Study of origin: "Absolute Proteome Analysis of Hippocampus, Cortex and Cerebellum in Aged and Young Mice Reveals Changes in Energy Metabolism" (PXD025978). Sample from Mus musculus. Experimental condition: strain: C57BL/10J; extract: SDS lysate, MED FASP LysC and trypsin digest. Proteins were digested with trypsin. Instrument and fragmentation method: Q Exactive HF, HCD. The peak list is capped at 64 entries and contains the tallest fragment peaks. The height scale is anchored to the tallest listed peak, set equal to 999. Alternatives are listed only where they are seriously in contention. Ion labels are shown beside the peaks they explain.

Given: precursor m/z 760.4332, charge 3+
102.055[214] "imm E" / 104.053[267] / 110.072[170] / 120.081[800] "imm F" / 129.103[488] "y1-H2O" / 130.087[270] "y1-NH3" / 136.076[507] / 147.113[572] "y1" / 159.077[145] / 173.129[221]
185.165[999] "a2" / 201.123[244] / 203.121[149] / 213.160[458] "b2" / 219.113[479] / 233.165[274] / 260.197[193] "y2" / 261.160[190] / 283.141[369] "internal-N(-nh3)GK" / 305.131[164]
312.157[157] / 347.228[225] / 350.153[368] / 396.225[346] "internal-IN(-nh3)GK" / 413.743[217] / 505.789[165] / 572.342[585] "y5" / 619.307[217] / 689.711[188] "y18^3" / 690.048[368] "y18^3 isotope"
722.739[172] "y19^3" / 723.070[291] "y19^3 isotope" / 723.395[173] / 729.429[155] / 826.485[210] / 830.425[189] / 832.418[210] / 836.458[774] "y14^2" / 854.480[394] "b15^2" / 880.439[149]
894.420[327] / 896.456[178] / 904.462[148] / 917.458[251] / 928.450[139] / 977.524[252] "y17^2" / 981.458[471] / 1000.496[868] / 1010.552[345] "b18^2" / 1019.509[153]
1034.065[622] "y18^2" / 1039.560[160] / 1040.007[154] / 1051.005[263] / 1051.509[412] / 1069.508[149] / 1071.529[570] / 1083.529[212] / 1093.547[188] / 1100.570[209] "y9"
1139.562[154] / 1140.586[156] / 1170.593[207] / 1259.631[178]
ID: LVIN(-nh3)GKPITIFQERDPTNIK
Confidence: about even, 40%